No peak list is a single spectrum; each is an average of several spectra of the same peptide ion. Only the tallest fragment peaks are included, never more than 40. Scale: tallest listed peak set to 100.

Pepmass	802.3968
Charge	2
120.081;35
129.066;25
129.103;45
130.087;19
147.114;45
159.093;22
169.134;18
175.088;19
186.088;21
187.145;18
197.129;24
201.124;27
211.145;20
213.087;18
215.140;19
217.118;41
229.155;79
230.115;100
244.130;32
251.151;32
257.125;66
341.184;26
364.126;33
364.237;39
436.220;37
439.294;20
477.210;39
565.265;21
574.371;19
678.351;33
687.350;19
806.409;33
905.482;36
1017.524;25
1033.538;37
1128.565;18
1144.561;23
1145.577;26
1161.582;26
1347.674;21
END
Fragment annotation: 147.114: y1, 436.220: y3, 565.265: y4, 678.351: y5, 806.409: y6, 905.482: y7, 1033.538: y8, 1347.674: y10, 129.066: b2, 257.125: b3, 129.103: y1-H2O, 130.087: y1-NH3, 1144.561: y9-NH3, 159.093: Imm-W, 1145.577: y9-NH3 M+1
Leading candidate: AGQWQQVQLES(ox)WK - 0.99
Modified residues: oxidation on S11 | Formula: C72H106N20O22 | Monoisotopic mass: 1602.7791 Da | Bond coverage: 9 of 12 | Organism: Escherichia coli

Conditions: Sample organism: Escherichia coli. Spectra were acquired by HCD fragmentation.